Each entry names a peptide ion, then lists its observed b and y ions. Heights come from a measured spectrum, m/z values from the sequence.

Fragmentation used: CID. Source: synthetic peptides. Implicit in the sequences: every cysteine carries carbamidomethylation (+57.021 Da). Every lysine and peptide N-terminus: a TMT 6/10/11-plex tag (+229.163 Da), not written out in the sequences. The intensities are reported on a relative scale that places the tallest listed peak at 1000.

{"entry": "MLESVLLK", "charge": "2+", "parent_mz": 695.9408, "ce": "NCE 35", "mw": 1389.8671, "peakList": [[361.211, 325, "b1"], [376.276, 1000, "y1"], [459.297, 26, "y6++"], [474.295, 299, "b2"], [489.360, 506, "y2"], [515.839, 39, "y7++"], [602.444, 584, "y3"], [603.337, 844, "b3"], [690.369, 104, "b4"], [701.512, 130, "y4"], [788.544, 597, "y5"], [789.438, 506, "b5"], [902.522, 559, "b6"], [917.587, 351, "y6"], [1015.606, 480, "b7"], [1030.671, 377, "y7"]]}

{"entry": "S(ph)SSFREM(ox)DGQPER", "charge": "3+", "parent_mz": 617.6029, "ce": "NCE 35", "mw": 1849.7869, "peakList": [[175.119, 30, "y1"], [201.111, 10, "y3++"], [304.162, 10, "y2"], [397.169, 80, "b1"], [401.214, 120, "y3"], [424.682, 10, "y7++"], [437.705, 60, "b5++"], [484.201, 30, "b2"], [489.203, 20, "y8++"], [502.226, 70, "b6++"], [529.273, 30, "y4"], [567.254, 170, "y9++"], [571.233, 70, "b3"], [575.744, 120, "b7++"], [586.294, 1000, "y5"], [633.257, 400, "b8++"], [640.788, 80, "y10++"], [661.768, 20, "b9++"], [684.304, 80, "y11++"], [701.321, 80, "y6"], [718.301, 50, "b4"], [725.797, 180, "b10++"], [727.820, 260, "y12++"], [774.324, 10, "b11++"], [838.845, 210, "b12++"], [848.357, 50, "y7"], [874.402, 10, "b5"], [977.399, 40, "y8"]]}

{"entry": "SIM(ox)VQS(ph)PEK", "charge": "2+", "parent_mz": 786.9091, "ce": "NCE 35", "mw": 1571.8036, "peakList": [[317.202, 30, "b1"], [376.276, 300, "y1"], [385.188, 10, "y4++"], [430.286, 60, "b2"], [449.218, 10, "y5++"], [498.752, 20, "y6++"], [505.318, 40, "y2"], [572.270, 40, "y7++"], [577.322, 80, "b3"], [602.371, 1000, "y3"], [628.812, 30, "y8++"], [676.390, 90, "b4"], [769.369, 750, "y4"], [804.449, 110, "b5"], [897.428, 20, "y5"], [971.447, 30, "b6"], [996.496, 40, "y6"], [1143.532, 30, "y7"], [1197.542, 80, "b8"], [1256.616, 20, "y8"]]}